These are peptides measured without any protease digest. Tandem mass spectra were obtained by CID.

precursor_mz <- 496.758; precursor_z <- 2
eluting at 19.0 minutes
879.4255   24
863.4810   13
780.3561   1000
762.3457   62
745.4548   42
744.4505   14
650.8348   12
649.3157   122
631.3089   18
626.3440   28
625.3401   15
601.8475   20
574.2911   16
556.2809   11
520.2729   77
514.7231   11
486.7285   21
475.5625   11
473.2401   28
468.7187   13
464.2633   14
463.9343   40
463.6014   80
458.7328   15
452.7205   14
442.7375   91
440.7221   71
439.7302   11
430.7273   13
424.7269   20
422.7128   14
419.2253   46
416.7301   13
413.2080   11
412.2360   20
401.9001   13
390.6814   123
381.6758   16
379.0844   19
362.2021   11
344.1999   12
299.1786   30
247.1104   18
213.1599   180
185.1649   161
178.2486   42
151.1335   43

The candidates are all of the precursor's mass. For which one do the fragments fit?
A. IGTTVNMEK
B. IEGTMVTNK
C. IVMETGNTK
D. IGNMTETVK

Answer: C
Number of matched b and y ions: 1 for A, 3 for B, 12 for C and 1 for D.

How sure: very strong, 99%
Interpreted peaks:
m/z 185.1649: a2
m/z 213.1599: b2
m/z 344.1999: b3
m/z 362.2021: y3
m/z 381.6758: y7-H2O 2+
m/z 390.6814: y7 2+
m/z 419.2253: y4
m/z 473.2401: b4
m/z 520.2729: y5
m/z 556.2809: b5-H2O
m/z 574.2911: b5
m/z 631.3089: b6
m/z 649.3157: y6
m/z 762.3457: y7-H2O
m/z 780.3561: y7
m/z 879.4255: y8